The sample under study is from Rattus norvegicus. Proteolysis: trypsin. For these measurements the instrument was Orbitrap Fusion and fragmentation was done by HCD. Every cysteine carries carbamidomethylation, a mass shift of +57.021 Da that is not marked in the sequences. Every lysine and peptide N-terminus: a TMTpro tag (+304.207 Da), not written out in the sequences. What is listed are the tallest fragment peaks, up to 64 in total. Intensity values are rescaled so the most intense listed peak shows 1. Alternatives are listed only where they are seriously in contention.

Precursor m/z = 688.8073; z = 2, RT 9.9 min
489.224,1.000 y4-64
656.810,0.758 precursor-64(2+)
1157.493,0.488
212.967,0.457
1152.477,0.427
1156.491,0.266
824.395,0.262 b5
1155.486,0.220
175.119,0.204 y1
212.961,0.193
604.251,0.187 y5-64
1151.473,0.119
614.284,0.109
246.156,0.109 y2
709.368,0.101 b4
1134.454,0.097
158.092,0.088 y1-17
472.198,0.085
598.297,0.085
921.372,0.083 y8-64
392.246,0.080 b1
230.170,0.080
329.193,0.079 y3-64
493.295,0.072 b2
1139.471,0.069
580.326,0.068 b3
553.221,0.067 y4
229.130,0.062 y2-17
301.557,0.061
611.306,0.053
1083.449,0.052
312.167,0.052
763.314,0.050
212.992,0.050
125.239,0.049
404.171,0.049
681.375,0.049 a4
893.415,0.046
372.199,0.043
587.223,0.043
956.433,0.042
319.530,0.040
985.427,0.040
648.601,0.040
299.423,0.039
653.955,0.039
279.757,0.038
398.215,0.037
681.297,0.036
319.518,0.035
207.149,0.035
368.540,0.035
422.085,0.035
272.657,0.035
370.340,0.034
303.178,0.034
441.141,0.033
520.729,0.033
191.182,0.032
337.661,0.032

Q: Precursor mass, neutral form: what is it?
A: Applying (m/z − 1.00728) × 2 yields 1375.600 Da.

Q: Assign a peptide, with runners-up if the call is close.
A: STSEDCM[Oxidation]AR
ID confidence: 0.99
Could also be: n/a

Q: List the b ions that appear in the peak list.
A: b1, b2, b3, b4 and b5.